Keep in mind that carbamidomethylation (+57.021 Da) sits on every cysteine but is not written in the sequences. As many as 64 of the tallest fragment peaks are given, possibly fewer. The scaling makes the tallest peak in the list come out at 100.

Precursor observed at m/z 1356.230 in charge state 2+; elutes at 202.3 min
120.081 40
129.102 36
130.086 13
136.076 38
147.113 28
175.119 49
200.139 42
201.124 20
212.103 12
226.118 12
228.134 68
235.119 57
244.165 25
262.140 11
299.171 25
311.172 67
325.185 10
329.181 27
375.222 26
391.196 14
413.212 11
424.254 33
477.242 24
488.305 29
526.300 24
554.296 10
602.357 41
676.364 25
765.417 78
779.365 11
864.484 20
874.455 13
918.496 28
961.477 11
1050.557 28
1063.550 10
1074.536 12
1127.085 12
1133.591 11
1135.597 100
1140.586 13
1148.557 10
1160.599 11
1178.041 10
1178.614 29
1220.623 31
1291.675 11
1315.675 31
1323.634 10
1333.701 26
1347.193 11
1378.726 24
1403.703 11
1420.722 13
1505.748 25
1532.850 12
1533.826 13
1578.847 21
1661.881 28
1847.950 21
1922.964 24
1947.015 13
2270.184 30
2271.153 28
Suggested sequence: NITLPHLESQSLSIQWVYNILDK, fairly confident
Formula: C124H195N31O37
Calculated mass: 2710.4330 Da
Organism: Homo sapiens
Residues the ladder does not order: N1-I2, P5-L7, S9-Q10
Fragment assignments:
mz,ion
147.113,y1
262.140,y2
375.222,y3
488.305,y4
602.357,y5
765.417,y6
864.484,y7
1050.557,y8
1178.614,y9
1378.726,y11
1578.847,y13
1922.964,y16
2270.184,y19
1135.597,y19^2+
228.134,b2
329.181,b3
918.496,b8
1133.591,b10
1220.623,b11
1333.701,b12
1420.722,b13
1533.826,b14
1661.881,b15
1847.950,b16
1947.015,b17
129.102,y1-H2O
130.086,y1-NH3
1160.599,y9-H2O
1127.085,y19-NH3^2+
311.172,b3-H2O
424.254,b4-H2O
1315.675,b12-H2O
1403.703,b13-NH3
200.139,a2
1347.193,prec-H2O^2+
201.124,int(SL)
235.119,int(PH)
391.196,int(YNI)
477.242,int(PHLE)
136.076,imm. Y

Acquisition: Biological source: Homo sapiens. Sample details: run type: fraction series; strain: HEK293; material: cells; dose: 250 µg peptide; fraction: 04. Enzyme: trypsin. Precursor fragmentation: HCD.